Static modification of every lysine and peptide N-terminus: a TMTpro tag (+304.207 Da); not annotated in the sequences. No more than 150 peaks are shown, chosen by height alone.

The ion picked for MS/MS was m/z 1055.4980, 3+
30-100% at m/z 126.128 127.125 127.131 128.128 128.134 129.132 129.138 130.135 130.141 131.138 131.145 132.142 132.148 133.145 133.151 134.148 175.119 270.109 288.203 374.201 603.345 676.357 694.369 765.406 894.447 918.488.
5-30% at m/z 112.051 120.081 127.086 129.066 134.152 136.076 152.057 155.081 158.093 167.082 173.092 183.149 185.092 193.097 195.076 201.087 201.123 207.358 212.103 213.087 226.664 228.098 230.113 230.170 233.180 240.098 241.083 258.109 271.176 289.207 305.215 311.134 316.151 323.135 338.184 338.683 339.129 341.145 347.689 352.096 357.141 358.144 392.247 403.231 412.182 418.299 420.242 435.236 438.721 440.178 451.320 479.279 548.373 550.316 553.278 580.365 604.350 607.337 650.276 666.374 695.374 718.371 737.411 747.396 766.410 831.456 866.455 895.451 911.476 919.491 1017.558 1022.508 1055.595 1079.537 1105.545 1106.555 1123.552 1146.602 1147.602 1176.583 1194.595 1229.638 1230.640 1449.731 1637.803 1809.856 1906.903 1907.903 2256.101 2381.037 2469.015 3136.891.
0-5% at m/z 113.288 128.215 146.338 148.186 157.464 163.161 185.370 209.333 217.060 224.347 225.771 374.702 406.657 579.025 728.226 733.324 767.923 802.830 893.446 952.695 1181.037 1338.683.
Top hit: SSAGSAEQTAPGDSTGYM(ox)EVSLDSLDLR
Estimated probability: 99%
Close rivals: none
Modified residues: oxidation on M18 | Chemical formula: C124[13C]7H211N33[15N]2O53S | Calculated mass: 3163.4788 Da | Precursor mass error: -2.1 ppm | Cleavages seen: 19 of 27
Matched peaks: 175.119: y1; 288.203: y2; 403.231: y3; 603.345: y5; 718.371: y6; 831.456: y7; 918.488: y8; 1017.558: y9; 1146.602: y10; 392.247: b1; 479.279: b2; 550.316: b3; 607.337: b4; 694.369: b5; 765.406: b6; 894.447: b7; 1022.508: b8; 1123.552: b9; 1194.595: b10; 158.093: y1-17; 271.176: y2-17; 1229.638: y11-64; 1449.731: y13-64; 1637.803: y15-64; 1809.856: y17-64; 1906.903: y18-64; 676.357: b5-18; 747.396: b6-18; 1105.545: b9-18; 1176.583: b10-18; 666.374: a5; 737.411: a6; 866.455: a7; 127.086: internal PG-28; 129.066: internal AG; 155.081: internal PG; 173.092: internal TA; 201.087: internal AE; 201.123: internal SL; 212.103: internal QT-18; 230.113: internal QT; 240.098: internal EQ-18; 258.109: internal EQ; 270.109: internal PGD; 316.151: internal EVS; 341.145: internal APGD; 357.141: internal PGDS; 136.076: immonium Y; 305.215: tag ion; 126.128: reporter; 127.125: reporter; 127.131: reporter; 128.128: reporter; 128.134: reporter; 129.132: reporter; 129.138: reporter; 130.135: reporter; 130.141: reporter; 131.138: reporter; 131.145: reporter; 132.142: reporter; 132.148: reporter; 133.145: reporter; 133.151: reporter; 134.148: reporter; 134.152: reporter; 289.207: y2 M+1; 604.350: y5 M+1; 695.374: b5 M+1; 766.410: b6 M+1; 895.451: b7 M+1; 919.491: y8 M+1; 1106.555: b9-18 M+1; 1147.602: y10 M+1; 1230.640: y11-64 M+1; 1907.903: y18-64 M+1

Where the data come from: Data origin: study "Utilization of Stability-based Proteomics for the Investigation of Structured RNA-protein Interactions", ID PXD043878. Source species: Homo sapiens. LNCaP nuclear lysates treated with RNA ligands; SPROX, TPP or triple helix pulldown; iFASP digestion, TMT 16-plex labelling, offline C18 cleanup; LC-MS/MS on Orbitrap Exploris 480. Sample details: strain: LNCaP; material: nuclear lysate. The peptides come from proteins digested with trypsin. Fragment spectra were generated by HCD and measured on Orbitrap Exploris 480.